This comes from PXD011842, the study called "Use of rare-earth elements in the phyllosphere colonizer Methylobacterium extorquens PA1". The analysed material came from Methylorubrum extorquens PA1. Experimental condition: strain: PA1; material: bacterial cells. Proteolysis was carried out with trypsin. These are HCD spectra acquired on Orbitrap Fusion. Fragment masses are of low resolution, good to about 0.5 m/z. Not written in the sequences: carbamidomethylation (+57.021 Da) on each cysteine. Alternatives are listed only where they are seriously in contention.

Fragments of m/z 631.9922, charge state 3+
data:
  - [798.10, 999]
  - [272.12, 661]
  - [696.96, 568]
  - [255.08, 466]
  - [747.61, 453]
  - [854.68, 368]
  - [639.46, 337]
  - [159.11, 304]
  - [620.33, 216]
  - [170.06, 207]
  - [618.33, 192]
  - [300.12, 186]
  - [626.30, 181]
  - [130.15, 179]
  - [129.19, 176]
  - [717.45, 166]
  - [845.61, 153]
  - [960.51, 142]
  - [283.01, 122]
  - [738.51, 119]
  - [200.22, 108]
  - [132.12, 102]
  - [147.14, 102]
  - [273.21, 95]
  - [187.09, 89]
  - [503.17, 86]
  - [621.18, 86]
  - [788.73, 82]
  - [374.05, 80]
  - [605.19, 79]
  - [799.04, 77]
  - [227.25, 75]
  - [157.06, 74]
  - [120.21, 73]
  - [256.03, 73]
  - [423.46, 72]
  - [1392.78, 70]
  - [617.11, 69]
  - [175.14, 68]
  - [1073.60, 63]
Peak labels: 147.14 -> y1 +K, 503.17 -> y4 +ENL, 618.33 -> y5 +D, 717.45 -> y6 +V, 423.46 -> y7²⁺ +K, 960.51 -> y8 +D, 1073.60 -> y9 +L, 639.46 -> y11²⁺ +GF, 1392.78 -> y12 +N[Deamidated], 696.96 -> y12²⁺, 747.61 -> y13²⁺ +T, 798.10 -> y14²⁺ +T, 854.68 -> y15²⁺ +L, 300.12 -> b2 +WL, 617.11 -> b5 +TTN[Deamidated], 129.19 -> y1-H2O, 130.15 -> y1-NH3, 738.51 -> y13-H2O²⁺, 272.12 -> a2, 845.61 -> y7 or y15-H2O²⁺, 626.30 -> prec-H2O³⁺, 120.21 -> immonium F, 159.11 -> immonium W
Assignment: WLTTN[Deamidated]GFLDKVDENLK - 98%
PTMs: deamidation on N5; Calculated mass: 1892.9520 Da; Explained intensity: 73%; Neutral mass: 1892.955 Da; Order not fixed by the main ion series: G6-F7, E13-L15